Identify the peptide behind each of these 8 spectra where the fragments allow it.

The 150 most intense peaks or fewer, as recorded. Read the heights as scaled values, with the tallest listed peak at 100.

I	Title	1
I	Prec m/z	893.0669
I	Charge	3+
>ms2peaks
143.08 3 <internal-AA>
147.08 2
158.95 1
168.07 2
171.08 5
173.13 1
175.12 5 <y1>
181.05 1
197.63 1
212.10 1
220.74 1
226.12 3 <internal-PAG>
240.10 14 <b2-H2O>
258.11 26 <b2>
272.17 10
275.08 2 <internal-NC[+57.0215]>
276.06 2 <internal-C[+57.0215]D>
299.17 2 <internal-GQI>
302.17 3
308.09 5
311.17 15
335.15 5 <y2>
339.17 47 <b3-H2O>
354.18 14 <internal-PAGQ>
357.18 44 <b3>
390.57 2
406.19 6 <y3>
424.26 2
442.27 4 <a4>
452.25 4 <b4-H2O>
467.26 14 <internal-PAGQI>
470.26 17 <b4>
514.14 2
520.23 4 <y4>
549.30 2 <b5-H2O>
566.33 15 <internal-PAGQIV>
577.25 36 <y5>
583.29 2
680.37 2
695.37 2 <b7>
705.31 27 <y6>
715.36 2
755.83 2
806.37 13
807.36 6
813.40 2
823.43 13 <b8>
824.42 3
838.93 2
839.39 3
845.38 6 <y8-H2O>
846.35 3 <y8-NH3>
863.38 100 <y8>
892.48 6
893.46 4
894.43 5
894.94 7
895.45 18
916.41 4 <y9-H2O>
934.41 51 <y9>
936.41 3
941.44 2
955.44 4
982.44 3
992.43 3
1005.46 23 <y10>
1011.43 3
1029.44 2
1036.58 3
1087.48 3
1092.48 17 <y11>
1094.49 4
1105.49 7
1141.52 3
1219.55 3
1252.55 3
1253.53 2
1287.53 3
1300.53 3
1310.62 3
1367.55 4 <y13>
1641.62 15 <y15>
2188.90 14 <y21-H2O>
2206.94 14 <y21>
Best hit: EQVLPAGQIVNC[+57.0215]DC[+57.0215]SAAGTQGNAC[+57.0215]R with an M+1 precursor (medium, 75%) / EQVLPAGQ[+0.9840]IVNC[+57.0215]DC[+57.0215]SAAGTQGNAC[+57.0215]R (very low, 10%)
Either deamidation, or the instrument picked a heavier isotope.
Protein: Laminin subunit alpha-5 (LAMA5, O15230) | Residues: 483-507

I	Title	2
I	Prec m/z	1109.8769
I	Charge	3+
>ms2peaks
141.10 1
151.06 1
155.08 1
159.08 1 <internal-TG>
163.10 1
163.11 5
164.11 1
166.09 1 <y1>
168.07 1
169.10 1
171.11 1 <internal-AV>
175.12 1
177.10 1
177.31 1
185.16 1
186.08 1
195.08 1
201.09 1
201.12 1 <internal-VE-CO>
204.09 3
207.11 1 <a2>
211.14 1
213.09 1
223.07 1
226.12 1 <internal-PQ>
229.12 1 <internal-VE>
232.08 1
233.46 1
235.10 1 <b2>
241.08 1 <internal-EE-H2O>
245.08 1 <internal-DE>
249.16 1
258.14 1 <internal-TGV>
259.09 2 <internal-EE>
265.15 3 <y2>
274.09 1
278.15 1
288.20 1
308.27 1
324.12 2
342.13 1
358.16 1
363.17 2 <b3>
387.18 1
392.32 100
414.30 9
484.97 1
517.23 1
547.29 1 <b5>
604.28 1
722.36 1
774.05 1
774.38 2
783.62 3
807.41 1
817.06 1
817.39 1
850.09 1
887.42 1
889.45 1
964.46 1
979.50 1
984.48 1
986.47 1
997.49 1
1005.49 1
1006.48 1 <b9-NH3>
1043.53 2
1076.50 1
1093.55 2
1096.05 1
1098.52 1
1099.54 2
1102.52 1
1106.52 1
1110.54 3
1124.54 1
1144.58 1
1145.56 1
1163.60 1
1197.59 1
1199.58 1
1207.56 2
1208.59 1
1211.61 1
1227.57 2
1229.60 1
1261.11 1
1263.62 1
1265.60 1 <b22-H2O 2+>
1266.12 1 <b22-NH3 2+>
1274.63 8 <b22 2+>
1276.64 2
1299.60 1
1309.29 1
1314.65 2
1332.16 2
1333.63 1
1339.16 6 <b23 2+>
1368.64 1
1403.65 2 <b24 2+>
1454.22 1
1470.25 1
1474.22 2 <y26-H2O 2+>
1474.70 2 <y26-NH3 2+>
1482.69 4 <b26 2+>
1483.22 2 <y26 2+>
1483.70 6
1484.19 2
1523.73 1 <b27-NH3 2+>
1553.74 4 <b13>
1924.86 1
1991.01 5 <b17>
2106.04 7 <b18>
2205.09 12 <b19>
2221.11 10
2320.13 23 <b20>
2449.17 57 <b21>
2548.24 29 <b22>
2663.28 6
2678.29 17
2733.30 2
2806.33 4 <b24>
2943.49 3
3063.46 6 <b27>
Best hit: SFQLAVETFHQQHPQVIDVDEVEETGVVF (fairly high, 90%)
Modified residues: none | Calculated mass: 3326.6095 Da | Backbone bonds with an ion: 15 of 28 | Protein: Nidogen-1 (NID1, P14543) | Residues: 352-380

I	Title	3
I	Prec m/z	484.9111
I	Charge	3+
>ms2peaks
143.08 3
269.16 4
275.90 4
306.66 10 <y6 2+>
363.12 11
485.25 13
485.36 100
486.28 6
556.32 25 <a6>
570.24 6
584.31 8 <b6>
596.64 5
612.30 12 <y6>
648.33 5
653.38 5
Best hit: RGVDGVP[+15.9949]GSP[+15.9949]GPP[+15.9949]GR (very low, 35%)

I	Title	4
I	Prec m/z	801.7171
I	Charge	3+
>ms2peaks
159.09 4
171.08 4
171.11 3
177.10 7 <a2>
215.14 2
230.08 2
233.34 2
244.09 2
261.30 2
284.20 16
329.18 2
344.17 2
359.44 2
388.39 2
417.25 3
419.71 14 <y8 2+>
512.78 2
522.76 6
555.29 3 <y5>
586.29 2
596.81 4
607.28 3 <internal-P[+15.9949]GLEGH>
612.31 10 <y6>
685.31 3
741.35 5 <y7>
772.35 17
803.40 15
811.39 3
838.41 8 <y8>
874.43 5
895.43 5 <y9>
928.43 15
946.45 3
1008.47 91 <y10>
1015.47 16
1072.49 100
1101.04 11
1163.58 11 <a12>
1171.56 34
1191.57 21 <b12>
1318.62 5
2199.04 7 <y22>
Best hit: GFP[+15.9949]GLEGHP[+15.9949]GLPGFP[+15.9949]GPEGP[+15.9949]P[+15.9949]GPR (very low, 10%) / GFP[+15.9949]GLEGHP[+15.9949]GLPGFP[+15.9949]GPEGPP[+15.9949]GP[+15.9949]R (very low, 10%) / GFP[+15.9949]GLEGHPGLP[+15.9949]GFP[+15.9949]GPEGPP[+15.9949]GP[+15.9949]R (very low, 10%) / GFP[+15.9949]GLEGHPGLP[+15.9949]GFP[+15.9949]GPEGP[+15.9949]P[+15.9949]GPR (very low, 10%)
These differ only in where the modification sits.

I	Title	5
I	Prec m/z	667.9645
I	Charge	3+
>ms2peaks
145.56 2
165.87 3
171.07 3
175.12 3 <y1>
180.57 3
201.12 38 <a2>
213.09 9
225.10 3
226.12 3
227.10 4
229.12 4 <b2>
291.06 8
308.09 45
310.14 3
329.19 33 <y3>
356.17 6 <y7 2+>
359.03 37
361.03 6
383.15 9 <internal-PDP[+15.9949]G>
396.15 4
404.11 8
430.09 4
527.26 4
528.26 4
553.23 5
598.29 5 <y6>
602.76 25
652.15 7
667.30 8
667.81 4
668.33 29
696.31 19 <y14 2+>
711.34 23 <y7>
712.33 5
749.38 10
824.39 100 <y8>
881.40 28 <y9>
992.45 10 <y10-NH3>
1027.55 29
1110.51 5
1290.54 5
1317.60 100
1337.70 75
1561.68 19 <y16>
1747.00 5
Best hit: DIPDP[+15.9949]GPP[+15.9949]GDQGP[+15.9949]P[+15.9949]GPDGPR (very low, 35%)

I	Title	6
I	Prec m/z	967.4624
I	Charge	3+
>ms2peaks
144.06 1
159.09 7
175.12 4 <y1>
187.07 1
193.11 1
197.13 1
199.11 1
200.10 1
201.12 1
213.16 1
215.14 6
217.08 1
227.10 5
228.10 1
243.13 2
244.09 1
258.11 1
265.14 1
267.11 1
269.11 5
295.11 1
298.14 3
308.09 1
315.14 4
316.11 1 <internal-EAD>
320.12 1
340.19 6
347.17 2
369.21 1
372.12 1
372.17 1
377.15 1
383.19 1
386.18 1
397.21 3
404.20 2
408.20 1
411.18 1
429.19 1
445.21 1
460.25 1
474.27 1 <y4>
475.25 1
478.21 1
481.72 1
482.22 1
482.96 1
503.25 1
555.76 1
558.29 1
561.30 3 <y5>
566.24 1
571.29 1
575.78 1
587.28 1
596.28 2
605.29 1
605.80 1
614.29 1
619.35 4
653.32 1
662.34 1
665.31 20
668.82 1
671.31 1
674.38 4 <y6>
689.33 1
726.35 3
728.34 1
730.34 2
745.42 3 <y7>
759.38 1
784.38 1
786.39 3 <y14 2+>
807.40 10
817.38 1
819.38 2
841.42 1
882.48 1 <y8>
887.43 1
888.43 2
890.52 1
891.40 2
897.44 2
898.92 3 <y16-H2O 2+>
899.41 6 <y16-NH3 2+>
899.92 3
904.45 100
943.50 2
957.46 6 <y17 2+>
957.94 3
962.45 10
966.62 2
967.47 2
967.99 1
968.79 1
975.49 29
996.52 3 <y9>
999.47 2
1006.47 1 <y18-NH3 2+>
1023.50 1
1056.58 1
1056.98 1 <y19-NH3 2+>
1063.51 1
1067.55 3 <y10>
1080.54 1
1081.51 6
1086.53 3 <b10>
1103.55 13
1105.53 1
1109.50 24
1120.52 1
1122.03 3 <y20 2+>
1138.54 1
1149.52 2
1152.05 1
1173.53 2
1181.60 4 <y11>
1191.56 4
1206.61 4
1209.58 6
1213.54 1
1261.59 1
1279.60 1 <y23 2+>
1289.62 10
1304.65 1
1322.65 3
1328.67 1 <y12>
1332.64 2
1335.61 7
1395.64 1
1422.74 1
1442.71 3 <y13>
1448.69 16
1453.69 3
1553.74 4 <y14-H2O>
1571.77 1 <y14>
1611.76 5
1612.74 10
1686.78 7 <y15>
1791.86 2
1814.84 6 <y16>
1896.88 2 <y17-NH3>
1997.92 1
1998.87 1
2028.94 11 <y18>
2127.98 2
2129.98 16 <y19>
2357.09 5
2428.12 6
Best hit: TQLEADLTDVQDENFNANHALSGLER (fairly high, 85%) / TLQEADLTDVQDENFNANHALSGLER (very low, 10%)
The order of two neighbouring residues is in doubt.
Modified residues: none | Calculated mass: 2899.3584 Da | Backbone bonds with an ion: 19 of 25 | Protein: Laminin subunit beta-2 (LAMB2, P55268) | Residues: 1277-1302

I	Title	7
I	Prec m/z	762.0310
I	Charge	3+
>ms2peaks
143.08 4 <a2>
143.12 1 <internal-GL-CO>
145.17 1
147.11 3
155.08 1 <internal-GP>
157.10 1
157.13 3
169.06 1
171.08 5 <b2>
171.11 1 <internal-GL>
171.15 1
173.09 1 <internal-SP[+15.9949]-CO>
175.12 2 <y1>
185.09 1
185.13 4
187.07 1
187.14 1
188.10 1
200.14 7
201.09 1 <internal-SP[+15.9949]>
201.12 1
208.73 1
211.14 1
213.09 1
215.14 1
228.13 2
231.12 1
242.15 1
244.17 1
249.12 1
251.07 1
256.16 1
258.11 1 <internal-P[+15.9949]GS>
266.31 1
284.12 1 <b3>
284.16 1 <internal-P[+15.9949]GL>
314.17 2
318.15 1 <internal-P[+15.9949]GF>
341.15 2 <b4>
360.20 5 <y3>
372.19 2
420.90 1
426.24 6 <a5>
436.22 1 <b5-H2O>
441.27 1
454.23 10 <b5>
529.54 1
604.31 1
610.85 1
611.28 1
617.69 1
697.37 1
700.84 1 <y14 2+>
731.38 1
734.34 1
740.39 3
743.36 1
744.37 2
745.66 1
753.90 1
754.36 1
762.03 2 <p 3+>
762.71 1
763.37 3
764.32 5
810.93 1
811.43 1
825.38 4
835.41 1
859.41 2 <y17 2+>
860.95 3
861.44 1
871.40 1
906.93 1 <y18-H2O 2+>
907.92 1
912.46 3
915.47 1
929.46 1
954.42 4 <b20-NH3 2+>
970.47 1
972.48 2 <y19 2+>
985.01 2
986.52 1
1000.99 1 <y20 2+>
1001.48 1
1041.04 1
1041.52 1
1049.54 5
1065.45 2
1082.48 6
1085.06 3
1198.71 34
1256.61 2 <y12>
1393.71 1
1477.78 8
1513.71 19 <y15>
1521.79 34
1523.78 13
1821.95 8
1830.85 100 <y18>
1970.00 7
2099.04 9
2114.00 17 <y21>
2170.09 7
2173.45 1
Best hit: GP[+15.9949]P[+15.9949]GLP[+15.9949]GFP[+15.9949]GSP[+15.9949]GPMGIRGDQGR (very low, 35%)

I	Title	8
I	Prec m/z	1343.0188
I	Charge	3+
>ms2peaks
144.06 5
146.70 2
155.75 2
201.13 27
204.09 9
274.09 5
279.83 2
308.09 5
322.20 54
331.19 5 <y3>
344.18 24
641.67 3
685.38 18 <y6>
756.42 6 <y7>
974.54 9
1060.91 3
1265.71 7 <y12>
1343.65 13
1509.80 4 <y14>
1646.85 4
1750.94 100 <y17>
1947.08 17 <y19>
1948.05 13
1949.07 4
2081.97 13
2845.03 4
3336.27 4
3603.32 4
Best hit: FLPREEGPYEVEVTYDGVPVPGSPFPLEAVAPTK[+27.9949]PSK (low, 40%)

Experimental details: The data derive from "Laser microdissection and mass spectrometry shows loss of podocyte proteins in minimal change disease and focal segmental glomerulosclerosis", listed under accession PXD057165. In terms of species, the sample is from Homo sapiens. The peptides come from proteins digested with trypsin. Note that the instrument was Q Exactive.